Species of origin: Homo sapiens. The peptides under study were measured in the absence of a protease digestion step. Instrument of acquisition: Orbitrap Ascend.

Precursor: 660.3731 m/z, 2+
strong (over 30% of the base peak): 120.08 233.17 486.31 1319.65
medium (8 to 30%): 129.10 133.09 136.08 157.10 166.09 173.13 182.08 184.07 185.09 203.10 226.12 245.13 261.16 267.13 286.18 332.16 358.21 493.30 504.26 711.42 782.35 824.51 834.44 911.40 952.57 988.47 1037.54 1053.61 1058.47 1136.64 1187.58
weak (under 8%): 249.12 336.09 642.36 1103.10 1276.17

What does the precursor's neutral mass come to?
1318.732 Da, calculated as (m/z − 1.00728) × 2.

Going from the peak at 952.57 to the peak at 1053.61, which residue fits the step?
The observed gap, 101.04, agrees with the residue mass of threonine (T), 101.05.

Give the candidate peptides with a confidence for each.
KPFLPQLQTTF (99%)

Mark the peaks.
120.08: imm(F) | 166.09: y1 | 249.12: y2-H2O | 267.13: y2 | 358.21: int. PFL | 486.31: b4 | 711.42: b6 | 824.51: b7 | 834.44: y7 | 952.57: b8 | 1053.61: b9 | 1136.64: b10-H2O

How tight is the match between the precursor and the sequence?
From the calculated m/z, 660.3715, an error of +2.4 ppm follows.

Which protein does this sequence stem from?
Stalled ribosome sensor GCN1 (GCN1, Q92616), residues 2342 to 2352.